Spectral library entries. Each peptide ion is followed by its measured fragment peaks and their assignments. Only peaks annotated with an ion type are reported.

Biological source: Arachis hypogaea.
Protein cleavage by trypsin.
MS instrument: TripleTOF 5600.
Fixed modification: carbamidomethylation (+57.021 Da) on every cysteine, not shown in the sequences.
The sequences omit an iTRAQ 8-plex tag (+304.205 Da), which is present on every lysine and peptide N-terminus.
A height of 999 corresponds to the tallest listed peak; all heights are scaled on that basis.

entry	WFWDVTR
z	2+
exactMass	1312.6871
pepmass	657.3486
m/z	rel_int	Ion
158.092	67	y1-17
159.091	176	imm. W
175.118	169	y1
259.139	70	y2-17
276.167	36	y2
305.211	40	tag ion
375.234	235	y3
449.178	49	internal FWD
463.299	49	a1
490.259	60	y4
491.291	133	b1
638.371	33	b2
676.339	92	y5
939.479	111	b4
1313.689	999	parent
//
P(correct): 99%

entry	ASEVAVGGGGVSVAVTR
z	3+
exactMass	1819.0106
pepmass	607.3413
m/z	rel_int	Ion
175.122	316	y1
376.247	595	b1
445.278	278	b2-18
446.271	278	y4
463.273	260	b2
564.337	245	a3
592.333	999	b3
632.381	298	y6
691.406	165	b4
762.438	726	b5
788.468	305	y8
845.483	333	y9
861.498	269	b6
902.509	694	y10
959.515	880	y11
1058.594	333	y12
//
P(correct): 99%

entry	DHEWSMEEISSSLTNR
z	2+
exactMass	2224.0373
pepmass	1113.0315
m/z	rel_int	Ion
110.072	83	imm. H
175.117	124	y1
305.211	165	tag ion
373.182	83	y3-17
420.232	999	b1
503.284	114	y4
529.307	125	a2
557.304	152	b2
658.349	110	a3
677.364	110	y6
686.333	376	b3
764.378	155	y7
872.422	154	b4
877.479	263	y8
1006.521	293	y9
1104.022	291	parent-18^2
1104.500	208	parent-17^2
1266.598	151	y11
1348.586	193	b8
1353.630	346	y12
1461.678	76	b9
//
P(correct): 90%